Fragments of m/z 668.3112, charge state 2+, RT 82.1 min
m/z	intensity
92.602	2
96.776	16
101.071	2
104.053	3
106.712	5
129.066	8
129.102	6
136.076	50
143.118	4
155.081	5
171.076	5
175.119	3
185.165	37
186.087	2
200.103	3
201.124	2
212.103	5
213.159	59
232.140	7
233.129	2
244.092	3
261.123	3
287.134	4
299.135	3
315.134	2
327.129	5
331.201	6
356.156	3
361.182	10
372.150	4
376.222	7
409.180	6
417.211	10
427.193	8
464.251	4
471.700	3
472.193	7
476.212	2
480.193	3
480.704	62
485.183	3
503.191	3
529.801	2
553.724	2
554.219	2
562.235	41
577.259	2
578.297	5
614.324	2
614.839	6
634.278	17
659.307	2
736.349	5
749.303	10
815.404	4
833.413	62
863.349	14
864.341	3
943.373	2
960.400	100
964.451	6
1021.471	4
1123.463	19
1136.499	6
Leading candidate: VLYPNDGTDEGR (near certain, 99%)
PTMs: none; Precursor mass error: -1.8 ppm; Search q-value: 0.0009; Neutral mass: 1334.608 Da
Fragment matches:
y9: 960.400
y9²⁺: 480.704
b2: 213.159
imm Y: 136.076
y10²⁺: 562.235
a2: 185.165
y10: 1123.463
y6: 634.278
y8: 863.349
y7: 749.303
y3: 361.182
y9-NH3²⁺: 472.193
y2: 232.140
b3: 376.222
PND internal: 327.129
PN internal: 212.103
YP internal: 261.123
y1: 175.119
y9-H2O²⁺: 471.700
y4: 476.212
y10-NH3²⁺: 553.724
YP-CO internal: 233.129
parent-H2O²⁺: 659.307
y9-NH3: 943.373
y5: 577.259

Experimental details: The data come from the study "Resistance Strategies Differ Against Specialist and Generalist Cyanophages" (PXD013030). Recorded for this sample: organism: Synechococcus; treatment: cyanophage infection. The proteins underwent trypsin digestion. The measurements used Q Exactive as the mass spectrometer and HCD for fragmentation.